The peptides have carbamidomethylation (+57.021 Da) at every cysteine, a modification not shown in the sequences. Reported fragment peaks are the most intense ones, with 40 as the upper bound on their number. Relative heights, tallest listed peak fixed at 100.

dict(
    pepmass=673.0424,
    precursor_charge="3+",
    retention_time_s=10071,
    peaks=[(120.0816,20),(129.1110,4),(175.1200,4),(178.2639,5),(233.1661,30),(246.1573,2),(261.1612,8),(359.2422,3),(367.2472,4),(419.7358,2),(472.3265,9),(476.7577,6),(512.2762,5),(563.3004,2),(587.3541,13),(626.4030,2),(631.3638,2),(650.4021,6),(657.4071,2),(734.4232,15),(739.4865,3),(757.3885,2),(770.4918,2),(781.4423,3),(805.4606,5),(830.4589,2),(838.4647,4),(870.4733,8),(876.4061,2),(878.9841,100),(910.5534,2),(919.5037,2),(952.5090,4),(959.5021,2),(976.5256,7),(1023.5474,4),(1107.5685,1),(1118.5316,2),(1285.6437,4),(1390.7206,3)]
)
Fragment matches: y_16 2+ 878.9841 | a_2 233.1661 | imm(F) 120.0816 | y_6 734.4232 | y_5 587.3541 | y_4 472.3265 | b_2 261.1612 | y_16-NH3 2+ 870.4733 | y_9 976.5256 | int PIRPSV 650.4021 | y_7 805.4606 | y_1 175.1200 | int PIR 367.2472 | y_13 1390.7206 | y_3 359.2422 | y_8 919.5037 | y_15 2+ 830.4589 | y_2 246.1573 | y_9-NH3 959.5021 | b_8 910.5534 | y_10 1107.5685
First choice: FLPIRPSVMGNAFDLLAR (99%)
Modifications: none | Monoisotopic mass: 2016.0979 Da | Organism: Rhizobium etli | Precursor neutral mass: 2016.105 Da

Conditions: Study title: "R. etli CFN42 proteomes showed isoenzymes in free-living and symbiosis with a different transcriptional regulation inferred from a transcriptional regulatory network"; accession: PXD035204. Source species: Rhizobium etli CFN 42. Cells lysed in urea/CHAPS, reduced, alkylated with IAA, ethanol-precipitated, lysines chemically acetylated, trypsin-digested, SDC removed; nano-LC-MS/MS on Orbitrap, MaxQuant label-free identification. Peptides were generated by digestion with trypsin. These are HCD spectra acquired on LTQ.